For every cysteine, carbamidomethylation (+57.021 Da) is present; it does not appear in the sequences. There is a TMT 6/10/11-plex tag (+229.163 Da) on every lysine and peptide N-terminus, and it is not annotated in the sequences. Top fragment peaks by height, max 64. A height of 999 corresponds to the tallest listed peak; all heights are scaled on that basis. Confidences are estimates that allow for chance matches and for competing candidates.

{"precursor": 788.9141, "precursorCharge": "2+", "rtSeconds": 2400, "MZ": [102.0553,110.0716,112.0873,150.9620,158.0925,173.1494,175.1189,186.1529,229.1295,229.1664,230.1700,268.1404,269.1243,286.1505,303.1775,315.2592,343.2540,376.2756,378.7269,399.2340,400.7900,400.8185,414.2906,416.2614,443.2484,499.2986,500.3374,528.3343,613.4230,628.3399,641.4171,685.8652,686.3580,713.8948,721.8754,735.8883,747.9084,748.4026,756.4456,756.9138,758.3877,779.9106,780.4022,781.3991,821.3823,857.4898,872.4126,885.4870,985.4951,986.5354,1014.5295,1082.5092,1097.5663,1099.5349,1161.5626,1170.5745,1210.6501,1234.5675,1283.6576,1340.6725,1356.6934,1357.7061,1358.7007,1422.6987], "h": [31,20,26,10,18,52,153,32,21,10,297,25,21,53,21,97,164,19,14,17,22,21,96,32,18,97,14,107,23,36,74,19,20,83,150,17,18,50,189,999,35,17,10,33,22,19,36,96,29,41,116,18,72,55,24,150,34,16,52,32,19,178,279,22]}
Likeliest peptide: LANIDEEM[Oxidation]LQR (near certain)
Elemental formula: C63[13C]4H114N17[15N]O23S; Monoisotopic mass: 1575.8129 Da; Intensity explained: 71%; Bonds covered: 10 of 10; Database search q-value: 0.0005; Protein's organism: Rattus norvegicus; Observed mass: 1575.814 Da; Order not fixed by the main ion series: none
Peak identities: 756.9138 prec-CH4SO++, 230.1700 whole tag, 756.4456 b5+, 343.2540 b1+, 175.1189 y1+, 1170.5745 y10-CH4SO+, 1014.5295 b7+, 528.3343 b3+, 315.2592 a1+, 499.2986 y4-CH4SO+, 414.2906 b2+, 885.4870 b6+, 641.4171 b4+, 1097.5663 b8-CH4SO+, 1099.5349 y9-CH4SO+, 286.1505 y2-NH3+, 986.5354 a7+, 628.3399 y5-CH4SO+, 872.4126 y7-CH4SO+, 1210.6501 b9-CH4SO+, 416.2614 y3+, 102.0553 Imm-E, 985.4951 y8-CH4SO+, 112.0873 Imm-R-NH3, 1161.5626 b8+, 613.4230 a4+, 821.3823 y6+, 303.1775 y2+, 857.4898 a6+, 158.0925 y1-NH3+, 399.2340 y3-NH3+, 779.9106 prec-H2O++, 1234.5675 y10+, 500.3374 a3+, 780.4022 prec-NH3++

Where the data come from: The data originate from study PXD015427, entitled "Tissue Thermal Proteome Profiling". In terms of species, the sample is from Rattus norvegicus. Protease for the digest: trypsin. The instrument in this experiment was Q Exactive; ions were fragmented by HCD.